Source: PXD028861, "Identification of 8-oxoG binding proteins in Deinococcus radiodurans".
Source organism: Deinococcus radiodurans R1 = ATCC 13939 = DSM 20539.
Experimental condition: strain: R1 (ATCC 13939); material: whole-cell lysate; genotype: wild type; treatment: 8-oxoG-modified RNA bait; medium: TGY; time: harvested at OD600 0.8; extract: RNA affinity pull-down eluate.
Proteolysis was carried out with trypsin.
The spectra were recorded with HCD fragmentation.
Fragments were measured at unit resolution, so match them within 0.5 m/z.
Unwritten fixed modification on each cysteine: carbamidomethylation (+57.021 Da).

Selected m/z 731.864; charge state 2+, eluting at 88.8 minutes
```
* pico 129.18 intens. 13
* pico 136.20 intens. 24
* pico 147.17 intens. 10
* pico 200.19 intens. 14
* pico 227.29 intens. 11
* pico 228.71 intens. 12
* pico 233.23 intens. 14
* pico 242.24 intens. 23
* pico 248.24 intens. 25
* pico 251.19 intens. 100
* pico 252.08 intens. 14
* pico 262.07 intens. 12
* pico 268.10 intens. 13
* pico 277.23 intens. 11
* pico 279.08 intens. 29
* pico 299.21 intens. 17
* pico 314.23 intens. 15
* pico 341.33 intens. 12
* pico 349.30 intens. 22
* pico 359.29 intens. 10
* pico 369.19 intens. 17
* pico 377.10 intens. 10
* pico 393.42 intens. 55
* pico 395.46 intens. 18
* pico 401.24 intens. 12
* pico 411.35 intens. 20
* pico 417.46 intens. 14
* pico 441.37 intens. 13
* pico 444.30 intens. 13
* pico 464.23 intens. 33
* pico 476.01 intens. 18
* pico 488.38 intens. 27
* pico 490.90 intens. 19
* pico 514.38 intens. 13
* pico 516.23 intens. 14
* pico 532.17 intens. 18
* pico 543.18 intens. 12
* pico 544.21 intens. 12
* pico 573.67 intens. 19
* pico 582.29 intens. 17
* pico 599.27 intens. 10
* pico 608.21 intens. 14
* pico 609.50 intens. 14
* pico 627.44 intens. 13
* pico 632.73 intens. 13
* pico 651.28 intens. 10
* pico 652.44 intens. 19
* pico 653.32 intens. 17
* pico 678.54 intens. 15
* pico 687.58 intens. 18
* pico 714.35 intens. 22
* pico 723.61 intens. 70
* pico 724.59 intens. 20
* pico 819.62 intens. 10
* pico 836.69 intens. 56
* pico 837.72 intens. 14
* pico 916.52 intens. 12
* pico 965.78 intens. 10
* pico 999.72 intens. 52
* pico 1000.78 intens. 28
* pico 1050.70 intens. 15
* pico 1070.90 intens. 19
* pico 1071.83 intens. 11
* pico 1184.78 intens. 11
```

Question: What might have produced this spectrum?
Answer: DYNAYLAQLYTK
Confidence in the match: near certain, 99%

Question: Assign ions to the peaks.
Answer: 147.17 (y1+) | 248.24 (y2+) | 411.35 (y3+) | 652.44 (y5+) | 723.61 (y6+) | 836.69 (y7+) | 999.72 (y8+) | 1070.90 (y9+) | 1184.78 (y10+) | 279.08 (b2+) | 393.42 (b3+) | 464.23 (b4+) | 627.44 (b5+) | 129.18 (y1-H2O+) | 819.62 (y7-NH3+) | 609.50 (b5-H2O+) | 251.19 (a2+) | 136.20 (Y immonium) | 724.59 (y6+ isotope) | 837.72 (y7+ isotope) | 1000.78 (y8+ isotope) | 1071.83 (y9+ isotope)

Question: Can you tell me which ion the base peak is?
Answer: The peak at m/z 251.19 comes from a2+, that is, the first 2 residues (DY), charge 1+, minus CO.